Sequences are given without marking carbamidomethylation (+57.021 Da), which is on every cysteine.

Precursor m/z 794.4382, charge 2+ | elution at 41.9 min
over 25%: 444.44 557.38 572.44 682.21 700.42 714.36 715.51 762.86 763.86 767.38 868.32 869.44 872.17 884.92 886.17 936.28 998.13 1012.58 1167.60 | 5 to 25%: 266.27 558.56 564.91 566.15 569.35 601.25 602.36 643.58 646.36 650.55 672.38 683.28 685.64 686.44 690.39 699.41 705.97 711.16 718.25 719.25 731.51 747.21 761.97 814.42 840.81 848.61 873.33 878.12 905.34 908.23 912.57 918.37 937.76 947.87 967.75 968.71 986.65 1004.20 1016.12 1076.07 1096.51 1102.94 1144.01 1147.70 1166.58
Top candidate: no peptide assigned
Measured neutral mass: 1586.862 Da

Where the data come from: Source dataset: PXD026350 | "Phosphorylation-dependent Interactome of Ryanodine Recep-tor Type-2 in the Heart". Sample: Mus musculus. Recorded for this sample: material: heart ventricle lysate. Cleavage enzyme: trypsin. Mass spectrometer LTQ Orbitrap Discovery, fragmentation CID. Fragments were measured at unit resolution, so match them within 0.5 m/z.